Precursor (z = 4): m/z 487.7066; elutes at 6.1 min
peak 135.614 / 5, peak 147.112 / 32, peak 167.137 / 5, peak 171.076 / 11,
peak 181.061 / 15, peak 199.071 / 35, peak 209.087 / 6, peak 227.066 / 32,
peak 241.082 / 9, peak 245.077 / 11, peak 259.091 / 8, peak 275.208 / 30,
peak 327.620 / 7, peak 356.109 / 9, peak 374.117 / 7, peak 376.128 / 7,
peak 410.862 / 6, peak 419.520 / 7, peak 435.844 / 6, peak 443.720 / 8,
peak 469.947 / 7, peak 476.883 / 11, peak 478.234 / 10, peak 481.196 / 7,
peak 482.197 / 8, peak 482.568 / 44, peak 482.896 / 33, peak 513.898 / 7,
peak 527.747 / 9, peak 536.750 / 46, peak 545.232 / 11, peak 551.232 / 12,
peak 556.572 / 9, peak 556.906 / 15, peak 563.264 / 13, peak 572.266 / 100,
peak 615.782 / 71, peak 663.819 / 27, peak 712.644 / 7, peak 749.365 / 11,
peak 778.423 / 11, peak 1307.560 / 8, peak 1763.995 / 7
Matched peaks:
y1+ +K: 147.112
y2+ +K: 275.208
y6+: 749.365
y7++ +H: 443.720
y9++ +AD: 536.750
y10++ +A: 572.266
y11++ +S: 615.782
y11+++: 410.862
b2+ +ED: 245.077
b3+ +E: 374.117
y9-H2O++: 527.747
y10-H2O++: 563.264
b2-H2O+: 227.066
b3-H2O+: 356.109
internal EE-H2O: 241.082
internal EE: 259.091
Interpretation: EDEENTSAADHSEEEKK (0.99)
Molecular formula: C76H118N22O38
Theoretical neutral mass: 1946.7977 Da
Precursor error: -0.2 ppm
Bond coverage: 9 of 16

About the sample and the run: In terms of species, the sample is from Homo sapiens. The proteins had been digested by trypsin. Fragmentation was done with HCD.